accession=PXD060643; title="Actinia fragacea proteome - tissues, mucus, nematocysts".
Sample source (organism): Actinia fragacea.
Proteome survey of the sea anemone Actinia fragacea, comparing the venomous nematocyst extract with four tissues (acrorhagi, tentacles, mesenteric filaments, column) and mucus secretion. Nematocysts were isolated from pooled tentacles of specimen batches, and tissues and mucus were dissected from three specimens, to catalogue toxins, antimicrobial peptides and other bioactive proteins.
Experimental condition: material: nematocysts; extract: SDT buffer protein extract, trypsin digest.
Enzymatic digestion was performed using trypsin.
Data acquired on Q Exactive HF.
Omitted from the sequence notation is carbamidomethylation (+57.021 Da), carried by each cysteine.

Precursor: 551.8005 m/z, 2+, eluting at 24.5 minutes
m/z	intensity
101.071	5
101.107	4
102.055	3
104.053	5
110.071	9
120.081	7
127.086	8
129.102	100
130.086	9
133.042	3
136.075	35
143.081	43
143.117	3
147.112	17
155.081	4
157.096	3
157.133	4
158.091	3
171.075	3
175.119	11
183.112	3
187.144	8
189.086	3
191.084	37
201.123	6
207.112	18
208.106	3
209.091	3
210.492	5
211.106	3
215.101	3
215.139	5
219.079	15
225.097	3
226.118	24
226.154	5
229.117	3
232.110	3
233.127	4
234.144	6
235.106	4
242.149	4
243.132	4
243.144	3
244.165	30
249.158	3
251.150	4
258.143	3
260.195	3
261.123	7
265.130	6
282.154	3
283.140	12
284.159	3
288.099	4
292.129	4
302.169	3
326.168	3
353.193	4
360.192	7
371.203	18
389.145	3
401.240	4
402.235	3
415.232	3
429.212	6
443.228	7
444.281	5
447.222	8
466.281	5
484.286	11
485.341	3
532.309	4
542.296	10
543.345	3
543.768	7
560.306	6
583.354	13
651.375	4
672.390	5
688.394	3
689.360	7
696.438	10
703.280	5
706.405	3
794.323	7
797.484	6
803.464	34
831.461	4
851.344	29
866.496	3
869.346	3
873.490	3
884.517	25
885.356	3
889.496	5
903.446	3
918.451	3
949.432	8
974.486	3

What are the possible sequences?
1) SMSTLVIHSK, probability 0.99

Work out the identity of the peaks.
101.107 [immonium K]; 104.053 [immonium M]; 110.071 [immonium H]; 129.102 [y1-H2O]; 130.086 [y1-NH3]; 147.112 [y1]; 191.084 [a2]; 219.079 [b2]; 234.144 [y2]; 284.159 [internal STL-H2O]; 288.099 [b3-H2O]; 302.169 [internal STL]; 353.193 [y3-H2O]; 371.203 [y3]; 389.145 [b4-H2O]; 401.240 [internal STLV]; 484.286 [y4]; 583.354 [y5]; 696.438 [y6]; 797.484 [y7]; 884.517 [y8]

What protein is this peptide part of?
Aminopeptidase (LOC116303099, A0A6P8IPN2, Actinia tenebrosa), residues 139 to 148.